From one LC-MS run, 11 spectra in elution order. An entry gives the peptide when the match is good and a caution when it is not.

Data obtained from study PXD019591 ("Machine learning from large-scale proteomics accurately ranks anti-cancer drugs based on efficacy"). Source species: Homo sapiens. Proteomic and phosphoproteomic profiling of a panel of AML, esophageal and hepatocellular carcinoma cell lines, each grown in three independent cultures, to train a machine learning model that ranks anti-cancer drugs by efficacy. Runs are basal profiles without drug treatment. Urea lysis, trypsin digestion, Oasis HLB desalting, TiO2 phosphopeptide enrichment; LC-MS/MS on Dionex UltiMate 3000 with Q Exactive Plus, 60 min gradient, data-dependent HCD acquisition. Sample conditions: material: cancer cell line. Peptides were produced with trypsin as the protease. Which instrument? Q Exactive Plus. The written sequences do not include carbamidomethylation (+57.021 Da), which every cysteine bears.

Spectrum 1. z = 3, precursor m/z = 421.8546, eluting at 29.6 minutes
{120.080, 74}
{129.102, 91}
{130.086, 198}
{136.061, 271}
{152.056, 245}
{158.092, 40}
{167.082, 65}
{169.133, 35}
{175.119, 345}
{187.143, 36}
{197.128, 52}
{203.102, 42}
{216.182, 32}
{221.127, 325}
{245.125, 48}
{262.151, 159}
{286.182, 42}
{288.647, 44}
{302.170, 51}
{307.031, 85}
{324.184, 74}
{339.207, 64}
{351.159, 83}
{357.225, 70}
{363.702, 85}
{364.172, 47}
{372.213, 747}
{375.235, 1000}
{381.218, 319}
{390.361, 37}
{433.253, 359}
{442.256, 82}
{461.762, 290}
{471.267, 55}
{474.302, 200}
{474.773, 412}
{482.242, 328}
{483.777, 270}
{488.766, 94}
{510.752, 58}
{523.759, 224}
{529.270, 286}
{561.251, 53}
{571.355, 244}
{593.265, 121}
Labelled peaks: y1-NH3 158.092, y1 175.119, b2 203.102, y2-NH3 245.125, y2 262.151, y5^2+ 286.182, y3-H2O 357.225, y3 375.235, y4 474.302, y8-H3PO4^2+ 482.242, y5 571.355
Possible identities:
- TTS[Phospho]RS[Phospho]PVLSR (good)
Modified residues: phosphorylation on S3 and phosphorylation on S5

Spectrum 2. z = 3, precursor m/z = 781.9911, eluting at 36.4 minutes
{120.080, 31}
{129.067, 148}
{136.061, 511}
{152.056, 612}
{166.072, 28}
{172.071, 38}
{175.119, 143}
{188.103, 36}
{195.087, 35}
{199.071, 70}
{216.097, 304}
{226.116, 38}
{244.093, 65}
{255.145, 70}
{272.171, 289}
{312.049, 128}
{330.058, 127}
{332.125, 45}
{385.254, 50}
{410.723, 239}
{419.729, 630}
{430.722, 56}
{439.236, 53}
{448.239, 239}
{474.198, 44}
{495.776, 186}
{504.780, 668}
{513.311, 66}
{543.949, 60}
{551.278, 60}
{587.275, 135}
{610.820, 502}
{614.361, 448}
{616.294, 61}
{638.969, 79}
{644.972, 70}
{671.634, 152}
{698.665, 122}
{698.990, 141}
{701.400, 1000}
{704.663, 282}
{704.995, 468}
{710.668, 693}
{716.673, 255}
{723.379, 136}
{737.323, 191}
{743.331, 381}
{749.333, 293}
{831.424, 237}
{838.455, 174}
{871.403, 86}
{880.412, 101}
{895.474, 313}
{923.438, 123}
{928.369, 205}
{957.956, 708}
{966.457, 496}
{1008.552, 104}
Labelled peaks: y1 175.119, a2 188.103, internal GH 195.087, b2-NH3 199.071, b2 216.097, y2-NH3 255.145, y2 272.171, y3 385.254, y7-H2O^2+ 410.723, y7^2+ 419.729, y8-H2O^2+ 439.236, y8^2+ 448.239, y9-H2O^2+ 495.776, y9^2+ 504.780, y4 513.311, y11^2+ 610.820, y5 614.361, y6 701.400, y13-H3PO4^2+ 723.379, precursor-H3PO4^3+ 749.333, y15-H3PO4^2+ 831.424, y7 838.455, y15-H2O^2+ 871.403, y15^2+ 880.412, y8 895.474, y9 1008.552
Possible identities:
- TNS[Phospho]SDSERS[Phospho]PDLGHSTQIPR (tentative)
- TNSS[Phospho]DSERS[Phospho]PDLGHSTQIPR (tentative)

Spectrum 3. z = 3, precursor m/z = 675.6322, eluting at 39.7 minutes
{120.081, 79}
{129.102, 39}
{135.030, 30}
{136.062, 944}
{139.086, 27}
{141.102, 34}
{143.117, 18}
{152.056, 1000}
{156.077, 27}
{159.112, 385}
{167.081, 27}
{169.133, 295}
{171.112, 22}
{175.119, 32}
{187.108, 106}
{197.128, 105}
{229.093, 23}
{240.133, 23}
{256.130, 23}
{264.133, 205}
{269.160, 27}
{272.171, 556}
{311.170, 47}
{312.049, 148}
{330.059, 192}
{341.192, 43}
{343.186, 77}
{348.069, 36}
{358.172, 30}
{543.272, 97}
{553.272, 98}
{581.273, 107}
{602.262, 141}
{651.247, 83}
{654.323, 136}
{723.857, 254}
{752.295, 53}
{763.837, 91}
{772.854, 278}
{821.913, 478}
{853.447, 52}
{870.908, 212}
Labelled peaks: a2 159.112, y1 175.119, b2 187.108, y2 272.171, internal PVN 311.170, y3-H3PO4 341.192, y10-H3PO4^2+ 602.262, y10^2+ 651.247, y6-H3PO4 654.323, y6 752.295, y15-H3PO4^2+ 870.908
Possible identities:
- SVPVNNLPERS[Phospho]PTDS[Phospho]PR (good)
Modified residues: phosphorylation on S11 and phosphorylation on S15

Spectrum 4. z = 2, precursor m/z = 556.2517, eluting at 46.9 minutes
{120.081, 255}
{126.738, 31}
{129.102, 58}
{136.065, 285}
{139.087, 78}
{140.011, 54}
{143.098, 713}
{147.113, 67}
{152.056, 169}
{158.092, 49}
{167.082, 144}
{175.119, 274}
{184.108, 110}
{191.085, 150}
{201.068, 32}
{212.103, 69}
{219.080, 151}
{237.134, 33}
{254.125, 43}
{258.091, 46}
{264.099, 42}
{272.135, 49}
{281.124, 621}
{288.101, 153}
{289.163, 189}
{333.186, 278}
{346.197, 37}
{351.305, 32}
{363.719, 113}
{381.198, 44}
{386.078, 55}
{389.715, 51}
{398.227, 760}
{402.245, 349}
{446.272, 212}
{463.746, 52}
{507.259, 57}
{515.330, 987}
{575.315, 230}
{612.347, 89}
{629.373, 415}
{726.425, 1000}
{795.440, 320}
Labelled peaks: y1-NH3 158.092, y1 175.119, internal PN-CO 184.108, a2 191.085, b2-H2O 201.068, internal PN 212.103, b2 219.080, y2-NH3 272.135, b3-H3PO4 288.101, y2 289.163, y6^2+ 363.719, b3 386.078, y7-H3PO4^2+ 398.227, y3 402.245, y8-H3PO4^2+ 463.746, precursor-H3PO4^2+ 507.259, y4 515.330, y5-NH3 612.347, y5 629.373, y6 726.425, y7-H3PO4 795.440
Possible identities:
- SMS[Phospho]PNLLNR (firm)
Modified residues: phosphorylation on S3

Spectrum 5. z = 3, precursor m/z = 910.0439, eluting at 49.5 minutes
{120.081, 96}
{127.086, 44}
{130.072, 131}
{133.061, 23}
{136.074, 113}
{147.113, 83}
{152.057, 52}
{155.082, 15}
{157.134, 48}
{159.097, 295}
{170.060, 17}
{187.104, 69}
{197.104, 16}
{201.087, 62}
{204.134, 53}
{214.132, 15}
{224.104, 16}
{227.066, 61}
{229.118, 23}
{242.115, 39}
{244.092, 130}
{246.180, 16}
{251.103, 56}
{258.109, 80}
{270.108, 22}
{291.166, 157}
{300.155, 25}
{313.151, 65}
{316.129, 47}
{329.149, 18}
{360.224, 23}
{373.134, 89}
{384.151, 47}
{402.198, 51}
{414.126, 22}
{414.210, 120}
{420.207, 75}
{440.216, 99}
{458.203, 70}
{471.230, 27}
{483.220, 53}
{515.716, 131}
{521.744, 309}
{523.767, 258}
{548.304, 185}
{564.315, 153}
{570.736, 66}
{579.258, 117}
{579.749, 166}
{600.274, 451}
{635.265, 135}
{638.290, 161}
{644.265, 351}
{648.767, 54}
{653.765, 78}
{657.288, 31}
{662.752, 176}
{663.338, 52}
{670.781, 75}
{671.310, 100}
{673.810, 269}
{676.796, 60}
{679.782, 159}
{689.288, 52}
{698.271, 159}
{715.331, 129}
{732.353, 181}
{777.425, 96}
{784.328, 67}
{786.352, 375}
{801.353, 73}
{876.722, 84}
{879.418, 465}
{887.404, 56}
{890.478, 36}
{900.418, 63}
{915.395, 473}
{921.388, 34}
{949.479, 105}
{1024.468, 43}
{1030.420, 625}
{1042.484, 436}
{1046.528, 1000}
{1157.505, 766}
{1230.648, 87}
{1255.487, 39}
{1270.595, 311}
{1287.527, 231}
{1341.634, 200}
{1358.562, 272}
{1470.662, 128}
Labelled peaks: imm F 120.081, a2 127.086, imm Y 136.074, y1 147.113, b2 155.082, a3 242.115, b3 270.108, b5 440.216, b10 949.479, y21^2+ 1287.527
Possible identities:
- GPDGLALPNNY[Phospho]CDFCLGDS[Phospho]KINK (tentative)

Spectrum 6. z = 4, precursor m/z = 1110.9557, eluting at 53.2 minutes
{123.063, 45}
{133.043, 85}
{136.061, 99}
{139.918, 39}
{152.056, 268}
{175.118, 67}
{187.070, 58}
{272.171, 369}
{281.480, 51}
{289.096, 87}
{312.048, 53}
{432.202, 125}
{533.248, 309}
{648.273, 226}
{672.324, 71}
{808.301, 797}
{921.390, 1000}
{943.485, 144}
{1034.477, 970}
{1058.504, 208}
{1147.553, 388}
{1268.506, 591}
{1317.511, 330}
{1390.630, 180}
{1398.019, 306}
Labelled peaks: imm C(cam) 133.043, y1 175.118, internal GE 187.070, y2 272.171, internal CQ 289.096, y3 432.202, y4 533.248, y5 648.273, b6 672.324, y6 808.301, y7 921.390, b9 943.485, y8 1034.477, b10 1058.504, y9 1147.553, y12 1390.630, b23^2+ 1398.019
Possible identities:
- KGEEEVTAVDGYET[Phospho]DHQDYCEVCQQGGEIILCDTCPR (tentative)
- KGEEEVTAVDGY[Phospho]ETDHQDYCEVCQQGGEIILCDTCPR (speculative)
- KGEEEVTAVDGYETDHQDY[Phospho]CEVCQQGGEIILCDTCPR (speculative)

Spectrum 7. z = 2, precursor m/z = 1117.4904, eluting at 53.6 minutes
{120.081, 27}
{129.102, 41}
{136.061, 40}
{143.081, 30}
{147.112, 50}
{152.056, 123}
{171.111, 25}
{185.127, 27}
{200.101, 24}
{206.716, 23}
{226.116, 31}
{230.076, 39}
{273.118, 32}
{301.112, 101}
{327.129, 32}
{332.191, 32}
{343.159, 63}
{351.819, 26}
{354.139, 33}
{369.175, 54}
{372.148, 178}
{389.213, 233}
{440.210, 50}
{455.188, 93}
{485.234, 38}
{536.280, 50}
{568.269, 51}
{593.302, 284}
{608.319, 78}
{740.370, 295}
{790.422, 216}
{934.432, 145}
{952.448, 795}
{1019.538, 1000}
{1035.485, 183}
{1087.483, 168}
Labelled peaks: imm F 120.081, y1-H2O 129.102, internal AA 143.081, y1 147.112, b2 171.111, internal GGD 230.076, internal GGDA 301.112, y3 332.191, b4 343.159, y4 389.213, b6 485.234, y5 536.280, b7-H2O 568.269, y6 593.302, y7 740.370, y9-H2O 934.432, y9 952.448, y10-H3PO4 1035.485
Possible identities:
- IGGDAATTVNNST[Phospho]PDFGFGGQK (fair)
- IGGDAATTVNNS[Phospho]TPDFGFGGQK (speculative)
- IGGDAATT[Phospho]VNNSTPDFGFGGQK (speculative)

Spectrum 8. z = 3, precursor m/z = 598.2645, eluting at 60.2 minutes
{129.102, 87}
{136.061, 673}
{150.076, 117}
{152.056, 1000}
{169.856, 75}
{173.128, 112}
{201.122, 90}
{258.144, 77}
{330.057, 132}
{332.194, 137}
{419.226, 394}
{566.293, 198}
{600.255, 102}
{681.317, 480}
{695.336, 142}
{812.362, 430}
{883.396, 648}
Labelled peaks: y1-H2O 129.102, a2 173.128, b2 201.122, y2-NH3 258.144, y3 332.194, y4 419.226, y5 566.293, b6-H3PO4 600.255, y6 681.317, y7 812.362, y8 883.396
Possible identities:
- SIS[Phospho]ENSLVAMDFSGQK (tentative)
- SISENS[Phospho]LVAMDFSGQK (tentative)
- S[Phospho]ISENSLVAMDFSGQK (speculative)

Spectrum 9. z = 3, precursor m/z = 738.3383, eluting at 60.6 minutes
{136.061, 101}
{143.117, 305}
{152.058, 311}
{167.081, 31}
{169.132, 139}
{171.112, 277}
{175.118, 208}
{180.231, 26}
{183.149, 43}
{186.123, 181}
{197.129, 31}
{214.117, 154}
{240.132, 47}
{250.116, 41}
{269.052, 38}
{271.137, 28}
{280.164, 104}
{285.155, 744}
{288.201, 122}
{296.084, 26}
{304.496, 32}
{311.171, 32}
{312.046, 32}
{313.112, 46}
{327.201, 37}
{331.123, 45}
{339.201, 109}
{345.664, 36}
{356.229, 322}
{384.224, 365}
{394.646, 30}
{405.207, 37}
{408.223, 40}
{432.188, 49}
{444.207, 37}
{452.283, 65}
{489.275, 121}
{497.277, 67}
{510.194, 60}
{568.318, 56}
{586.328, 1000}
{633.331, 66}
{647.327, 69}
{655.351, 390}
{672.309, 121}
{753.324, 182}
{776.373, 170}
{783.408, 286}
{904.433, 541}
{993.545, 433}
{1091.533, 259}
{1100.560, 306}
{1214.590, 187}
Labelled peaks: a2 143.117, b2 171.112, y1 175.118, internal NV-CO 186.123, internal NV 214.117, b3 285.155, y2 288.201, internal SDQ-H2O 313.112, internal LNV 327.201, internal SDQ 331.123, internal PLQ 339.201, a4 356.229, b4 384.224, y7-H2O^2+ 432.188, y4 489.275, y9-H3PO4^2+ 497.277, y5-H2O 568.318, y5 586.328, y6-H3PO4 655.351, y6 753.324, y7-H3PO4 783.408, y9-H3PO4 993.545
Possible identities:
- GLNVIGASDQS[Phospho]PLQS[Phospho]PSNLR (tentative)
- GLNVIGAS[Phospho]DQSPLQS[Phospho]PSNLR (tentative)

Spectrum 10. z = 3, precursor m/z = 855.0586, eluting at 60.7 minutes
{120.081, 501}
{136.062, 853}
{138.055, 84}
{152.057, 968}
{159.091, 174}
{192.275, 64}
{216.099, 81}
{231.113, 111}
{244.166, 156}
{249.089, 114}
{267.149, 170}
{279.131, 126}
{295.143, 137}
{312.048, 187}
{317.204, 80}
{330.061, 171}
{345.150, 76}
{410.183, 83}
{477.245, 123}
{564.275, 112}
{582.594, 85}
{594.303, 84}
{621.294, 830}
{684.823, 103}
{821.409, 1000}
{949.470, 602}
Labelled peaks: imm F 120.081, imm W 159.091, internal QS 216.099, a2 267.149, b2 295.143, y4 477.245, y5 564.275, y6 621.294, y8 821.409, y9 949.470
Possible identities:
- FFAQSQSLTPS[Phospho]PGWQSLGSSQSR (tentative)
- FFAQSQSLT[Phospho]PSPGWQSLGSSQSR (speculative)
- FFAQS[Phospho]QSLTPSPGWQSLGSSQSR (speculative)
- FFAQSQS[Phospho]LTPSPGWQSLGSSQSR (speculative)

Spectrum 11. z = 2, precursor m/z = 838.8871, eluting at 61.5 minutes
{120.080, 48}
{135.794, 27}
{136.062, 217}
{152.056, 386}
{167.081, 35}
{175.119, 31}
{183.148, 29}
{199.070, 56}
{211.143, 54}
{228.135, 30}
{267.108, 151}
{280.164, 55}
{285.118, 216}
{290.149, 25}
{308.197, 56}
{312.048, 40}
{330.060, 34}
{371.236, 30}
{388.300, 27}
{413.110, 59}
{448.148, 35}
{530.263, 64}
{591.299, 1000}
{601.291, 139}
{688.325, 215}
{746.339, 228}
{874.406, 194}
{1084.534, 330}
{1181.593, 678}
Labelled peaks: y1 175.119, internal LP-CO 183.148, b2-NH3 199.070, internal LP 211.143, b3-H3PO4 285.118, internal LPP 308.197, y10^2+ 591.299, y5 601.291, y6 688.325, y7 874.406, y9 1084.534, y10 1181.593
Possible identities:
- NTS[Phospho]LPPLWSPEAER (fair)
- NT[Phospho]SLPPLWSPEAER (speculative)